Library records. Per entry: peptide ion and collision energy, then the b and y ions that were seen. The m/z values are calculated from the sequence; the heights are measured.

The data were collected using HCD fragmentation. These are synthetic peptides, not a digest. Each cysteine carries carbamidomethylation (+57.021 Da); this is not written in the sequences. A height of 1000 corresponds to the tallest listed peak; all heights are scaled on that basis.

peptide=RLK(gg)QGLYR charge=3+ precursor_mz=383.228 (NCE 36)
175.1190; 590 <y(1)> | 256.6688; 40 <b(3)^2+> | 270.1924; 470 <b(2)> | 338.1823; 740 <y(2)> | 451.2664; 250 <y(3)> | 508.2878; 1000 <y(4)> |
512.3303; 80 <b(3)> | 636.3464; 260 <y(5)> | 640.3889; 50 <b(4)> | 697.4104; 20 <b(5)>

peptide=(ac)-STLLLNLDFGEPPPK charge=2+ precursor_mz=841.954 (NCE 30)
147.1128; 120 <y(1)> | 231.0975; 80 <b(2)> | 244.1656; 70 <y(2)> | 341.2183; 230 <y(3)> | 344.1816; 790 <b(3)> | 438.2711; 1000 <y(4)> |
457.2657; 550 <b(4)> | 570.3497; 130 <b(5)> | 624.3351; 80 <y(6)> | 771.4036; 90 <y(7)> | 777.4323; 70 <y(14)^2+> | 797.4767; 160 <b(7)> |
886.4305; 220 <y(8)> | 999.5146; 100 <y(9)> | 1113.5575; 250 <y(10)> | 1226.6416; 190 <y(11)> | 1339.7256; 70 <y(12)>

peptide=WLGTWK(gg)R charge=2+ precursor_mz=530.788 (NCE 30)
175.1190; 100 <y(1)> | 300.1707; 100 <b(2)> | 357.1921; 10 <b(3)> | 417.2568; 70 <y(2)> | 437.7483; 10 <y(6)^2+> | 603.3362; 100 <y(3)> |
704.3839; 80 <y(4)> | 761.4053; 1000 <y(5)> | 874.4894; 230 <y(6)>

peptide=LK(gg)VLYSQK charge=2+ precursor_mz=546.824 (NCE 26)
147.1128; 140 <y(1)> | 275.1714; 40 <y(2)> | 356.2292; 240 <b(2)> | 362.2034; 220 <y(3)> | 455.2976; 200 <b(3)> | 490.2822; 230 <y(7)^2+> |
525.2667; 290 <y(4)> | 568.3817; 140 <b(4)> | 638.3508; 340 <y(5)> | 731.4450; 120 <b(5)> | 737.4192; 1000 <y(6)> | 818.4771; 70 <b(6)> |
946.5356; 80 <b(7)> | 979.5571; 60 <y(7)>

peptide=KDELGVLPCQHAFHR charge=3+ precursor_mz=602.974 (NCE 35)
175.1190; 685 <y(1)> | 244.1292; 196 <b(2)> | 312.1779; 120 <y(2)> | 334.1748; 98 <y(5)^2+> | 373.1718; 76 <b(3)> | 459.2463; 283 <y(3)> |
478.2194; 109 <y(7)^2+> | 486.2558; 98 <b(4)> | 526.7458; 1000 <y(8)^2+> | 530.2834; 446 <y(4)> | 543.2773; 87 <b(5)> | 583.2878; 228 <y(9)^2+> |
642.3457; 228 <b(6)> | 661.3328; 185 <y(11)^2+> | 667.3423; 380 <y(5)> | 717.8748; 76 <y(12)^2+> | 755.4298; 272 <b(7)> | 782.3961; 54 <y(13)^2+> |
795.4009; 207 <y(6)> | 839.9095; 87 <y(14)^2+> | 955.4315; 163 <y(7)> | 1052.4843; 967 <y(8)> | 1165.5684; 152 <y(9)> | 1321.6582; 43 <y(11)>

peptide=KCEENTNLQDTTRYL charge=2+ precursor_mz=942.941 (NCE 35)
289.1329; 420 <b(2)> | 295.1652; 80 <y(2)> | 418.1755; 160 <b(3)> | 451.2664; 160 <y(3)> | 547.2181; 160 <b(4)> | 552.3140; 270 <y(4)> |
653.3617; 1000 <y(5)> | 661.2610; 110 <b(5)> | 762.3087; 90 <b(6)> | 768.3887; 530 <y(6)> | 795.8625; 110 <b(13)^2+> | 876.3516; 70 <b(7)> |
877.3941; 80 <b(14)^2+> | 878.8940; 20 <y(14)^2+> | 896.4472; 690 <y(7)> | 989.4357; 80 <b(8)> | 1009.5313; 460 <y(8)> | 1117.4943; 50 <b(9)> |
1123.5742; 490 <y(9)> | 1224.6219; 400 <y(10)> | 1232.5212; 70 <b(10)> | 1338.6648; 310 <y(11)> | 1467.7074; 130 <y(12)> | 1596.7500; 60 <y(13)>

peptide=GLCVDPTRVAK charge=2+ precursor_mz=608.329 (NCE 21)
147.1128; 160 <y(1)> | 171.1128; 40 <b(2)> | 218.1499; 80 <y(2)> | 317.2183; 30 <y(3)> | 331.1435; 430 <b(3)> | 430.2119; 110 <b(4)> |
450.2238; 30 <b(8)^2+> | 499.7580; 60 <b(9)^2+> | 523.2766; 680 <y(9)^2+> | 535.2766; 130 <b(10)^2+> | 545.2388; 470 <b(5)> | 574.3671; 30 <y(5)> |
671.4199; 1000 <y(6)> | 786.4468; 400 <y(7)> | 885.5153; 240 <y(8)> | 899.4404; 50 <b(8)> | 998.5088; 60 <b(9)> | 1045.5459; 90 <y(9)> |
1069.5459; 200 <b(10)>

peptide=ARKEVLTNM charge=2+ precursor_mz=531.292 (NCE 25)
150.0583; 317 <y(1)> | 264.1013; 778 <y(2)> | 292.6794; 111 <b(5)^2+> | 365.1489; 365 <y(3)> | 399.7452; 206 <b(7)^2+> | 456.7667; 492 <b(8)^2+> |
478.2330; 127 <y(4)> | 485.2831; 460 <b(4)> | 577.3014; 79 <y(5)> | 584.3515; 825 <b(5)> | 697.4355; 1000 <b(6)> | 798.4832; 873 <b(7)> |
912.5261; 270 <b(8)>